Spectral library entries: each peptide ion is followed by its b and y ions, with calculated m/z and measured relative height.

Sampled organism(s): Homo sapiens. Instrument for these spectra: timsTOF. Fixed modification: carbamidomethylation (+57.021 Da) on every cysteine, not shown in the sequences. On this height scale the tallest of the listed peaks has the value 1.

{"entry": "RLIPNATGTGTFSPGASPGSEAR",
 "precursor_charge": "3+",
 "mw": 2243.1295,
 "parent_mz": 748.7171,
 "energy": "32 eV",
 "mz_values": [383.277,464.728,508.244,541.801,616.305,665.409,703.337,774.374,790.371,831.396,924.526,928.448,981.548,999.998,1015.480,1082.595,1229.664,1316.696,1421.666],
 "intensity_values": [0.43,0.75,0.63,0.77,0.26,0.39,1.00,0.28,0.58,0.54,0.45,0.57,0.36,0.31,0.63,0.25,0.31,0.35,0.30],
 "ann": ["b3","y10²⁺","y11²⁺","b11²⁺","y6","b6","y7","y8","y17²⁺","y9","b9","y10","b10","b21²⁺","y11","b11","b12","b13","y15"]}

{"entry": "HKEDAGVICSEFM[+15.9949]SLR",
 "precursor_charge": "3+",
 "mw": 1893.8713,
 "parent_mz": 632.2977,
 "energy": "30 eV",
 "mz_values": [319.648,369.182,505.740,510.231,523.226,549.256,579.768,581.268,613.777,638.289,669.339,737.358,798.381,850.442,885.413,1010.472,1045.444,1158.528],
 "intensity_values": [0.57,1.00,0.86,0.24,0.65,0.57,0.51,0.38,0.43,0.42,0.26,0.43,0.47,0.23,0.48,0.35,0.54,0.48],
 "ann": ["b6²⁺","b7²⁺","b9²⁺","b4","y8²⁺","b10²⁺","y9²⁺","b5","b11²⁺","b6","y5","b7","y6","b8","y7","b9","y8","y9"]}

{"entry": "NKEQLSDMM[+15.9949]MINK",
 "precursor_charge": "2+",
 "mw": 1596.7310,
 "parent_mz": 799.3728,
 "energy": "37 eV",
 "mz_values": [243.145,372.188,374.240,613.330,652.316,700.362,815.389,985.415,1098.499,1226.558],
 "intensity_values": [0.53,1.00,0.50,0.64,0.59,0.84,0.45,0.44,0.31,0.55],
 "ann": ["b2","b3","y3","b5","y5","b6","b7","y8","y9","y10"]}

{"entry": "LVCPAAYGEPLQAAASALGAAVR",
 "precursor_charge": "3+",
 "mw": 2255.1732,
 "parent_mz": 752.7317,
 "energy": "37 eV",
 "mz_values": [213.160,293.687,373.190,408.240,416.262,470.243,473.283,541.280,586.367,612.317,648.375,657.404,744.436,775.381,815.473,822.939,832.402,886.510,942.502,957.548,961.445,1085.606,1171.582,1295.743,1299.640,1424.786],
 "intensity_values": [0.53,0.56,0.29,0.60,0.28,0.22,0.77,0.25,0.71,0.30,0.55,0.38,1.00,0.42,0.61,0.46,0.34,0.80,0.79,0.80,0.44,0.40,0.20,0.18,0.13,0.47],
 "ann": ["b2","y6²⁺","b3","y9²⁺","y4","b4","y5","b5","y6","b6","y14²⁺","y7","y8","b7","y9","y17²⁺","b8","y10","y20²⁺","y11","b9","y12","b11","y14","b12","y15"]}